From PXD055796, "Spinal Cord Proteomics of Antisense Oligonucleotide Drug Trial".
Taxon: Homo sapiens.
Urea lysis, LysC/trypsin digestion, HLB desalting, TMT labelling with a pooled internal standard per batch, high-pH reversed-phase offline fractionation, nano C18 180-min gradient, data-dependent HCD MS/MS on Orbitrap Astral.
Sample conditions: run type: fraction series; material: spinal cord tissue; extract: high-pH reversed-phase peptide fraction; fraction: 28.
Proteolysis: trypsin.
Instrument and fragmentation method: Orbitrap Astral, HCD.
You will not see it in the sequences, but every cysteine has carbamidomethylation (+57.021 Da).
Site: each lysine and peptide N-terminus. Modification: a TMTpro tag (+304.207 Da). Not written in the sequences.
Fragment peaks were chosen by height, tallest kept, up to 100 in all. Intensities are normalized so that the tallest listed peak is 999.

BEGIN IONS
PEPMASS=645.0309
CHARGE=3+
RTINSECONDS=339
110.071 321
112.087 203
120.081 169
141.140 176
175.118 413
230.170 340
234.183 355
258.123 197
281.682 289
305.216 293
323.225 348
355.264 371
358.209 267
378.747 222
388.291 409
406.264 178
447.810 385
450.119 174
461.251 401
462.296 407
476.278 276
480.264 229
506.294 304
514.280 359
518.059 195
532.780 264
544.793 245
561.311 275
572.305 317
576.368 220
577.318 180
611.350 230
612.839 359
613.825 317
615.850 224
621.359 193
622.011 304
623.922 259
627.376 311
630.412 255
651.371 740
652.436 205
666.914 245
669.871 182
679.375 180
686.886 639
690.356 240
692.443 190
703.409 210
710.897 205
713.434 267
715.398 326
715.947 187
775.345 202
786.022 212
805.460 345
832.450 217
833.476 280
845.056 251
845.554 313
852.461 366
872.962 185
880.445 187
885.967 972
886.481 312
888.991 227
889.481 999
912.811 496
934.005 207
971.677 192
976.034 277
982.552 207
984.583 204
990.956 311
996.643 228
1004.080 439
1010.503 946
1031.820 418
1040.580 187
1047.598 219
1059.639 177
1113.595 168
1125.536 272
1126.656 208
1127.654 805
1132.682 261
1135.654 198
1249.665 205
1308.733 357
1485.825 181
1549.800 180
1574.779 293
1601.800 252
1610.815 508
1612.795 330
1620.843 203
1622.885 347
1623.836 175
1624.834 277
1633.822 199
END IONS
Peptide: KADGSYAAWLSR (0.90)
Molecular formula: C75[13C]14H139N19[15N]4O24 | Error: -0.3 ppm | Share of listed intensity explained: 16% | Bond coverage: 6 of 11 | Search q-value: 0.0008 | Observed mass: 1932.071 Da
Peak labels: {"112.087": "immonium R-NH3", "175.118": "y1", "305.216": "intact tag", "358.209": "y3-NH3", "462.296": "b3 2+", "561.311": "y4", "615.850": "b6 2+", "651.371": "b7 2+", "686.886": "b8 2+", "1010.503": "y9", "1125.536": "y10"}